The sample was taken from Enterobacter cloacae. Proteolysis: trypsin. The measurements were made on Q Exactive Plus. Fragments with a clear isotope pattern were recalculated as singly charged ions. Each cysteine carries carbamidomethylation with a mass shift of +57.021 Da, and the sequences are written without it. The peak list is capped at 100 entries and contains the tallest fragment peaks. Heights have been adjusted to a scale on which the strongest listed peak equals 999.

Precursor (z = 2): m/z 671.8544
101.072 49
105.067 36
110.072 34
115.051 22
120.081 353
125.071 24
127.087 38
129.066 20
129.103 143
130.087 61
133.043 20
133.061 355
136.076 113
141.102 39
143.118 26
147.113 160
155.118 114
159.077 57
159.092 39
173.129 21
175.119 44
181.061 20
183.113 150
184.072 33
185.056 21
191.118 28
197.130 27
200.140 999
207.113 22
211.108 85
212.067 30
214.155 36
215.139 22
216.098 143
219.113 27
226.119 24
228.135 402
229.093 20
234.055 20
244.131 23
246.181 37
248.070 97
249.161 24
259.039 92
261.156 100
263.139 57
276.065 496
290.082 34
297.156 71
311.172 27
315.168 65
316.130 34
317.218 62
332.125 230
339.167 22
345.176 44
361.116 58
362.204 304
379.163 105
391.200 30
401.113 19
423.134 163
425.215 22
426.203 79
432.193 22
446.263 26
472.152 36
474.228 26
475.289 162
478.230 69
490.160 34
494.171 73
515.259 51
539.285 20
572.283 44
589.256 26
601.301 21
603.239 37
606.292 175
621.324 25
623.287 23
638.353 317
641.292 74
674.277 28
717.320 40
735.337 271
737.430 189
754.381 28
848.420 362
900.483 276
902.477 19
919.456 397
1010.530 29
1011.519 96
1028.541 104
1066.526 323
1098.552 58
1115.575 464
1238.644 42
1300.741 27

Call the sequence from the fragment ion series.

With a charge of 2+, the precursor at m/z 671.8544 amounts to 1341.694 Da as a neutral molecule.

y series, C-terminal end first, starting from the mass of water plus a proton (19.018):
y1 147.113: +128.095 = K
y2 261.156: +114.043 = N
y3 362.204: +101.048 = T
y4 475.289: +113.085 = L/I
y5 638.353: +163.064 = Y
y7 900.483: +262.130 = perhaps V + Y (order unknown)
y8 1028.541: +128.058 = Q
y9 1115.575: +87.034 = S
Remaining mass between the last y ion and MH+: 227.13 = perhaps A + R, or L/I + N, or Q + V (order unknown)

b series, read from the N-terminus, starting from a proton (1.007):
b2 228.135: +227.128 = perhaps A + R, or L/I + N, or Q + V (order unknown)
b3 315.168: +87.033 = S
b5 606.292: +291.124 = perhaps Q + Y (order unknown)

From b 606.292, y 900.483 and the neutral mass: 163.07 = Y
From b 606.292, y 638.353 and the neutral mass: 99.06 = V

Reading, N- to C-terminus: <gap 227.128>SQYVYLTNK (unresolved stretches are given as masses). Any L could be I.

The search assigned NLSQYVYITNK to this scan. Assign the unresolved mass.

- NL: calculated 227.127, observed 227.128
Peptide mass: 1341.693 Da (calculated).

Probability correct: 0.99
Matched peaks: 101.072 = imm. Q; 129.103 = y1-H2O; 130.087 = y1-NH3; 136.076 = imm. Y; 147.113 = y1; 197.130 = IT-H2O internal; 200.140 = a2; 211.108 = b2-NH3; 215.139 = IT internal; 216.098 = SQ internal; 228.135 = b2; 244.131 = y2-NH3; 261.156 = y2; 263.139 = YV internal; 297.156 = b3-H2O; 315.168 = b3; 345.176 = y3-NH3; 362.204 = y3; 379.163 = SQY internal; 391.200 = QYV internal; 425.215 = b4-H2O; 426.203 = b4-NH3; 475.289 = y4; 478.230 = SQYV internal; 539.285 = YVYI internal; 606.292 = b5; 621.324 = y5-NH3; 638.353 = y5; 900.483 = y7; 1010.530 = y8-H2O; 1011.519 = y8-NH3; 1028.541 = y8; 1098.552 = y9-NH3; 1115.575 = y9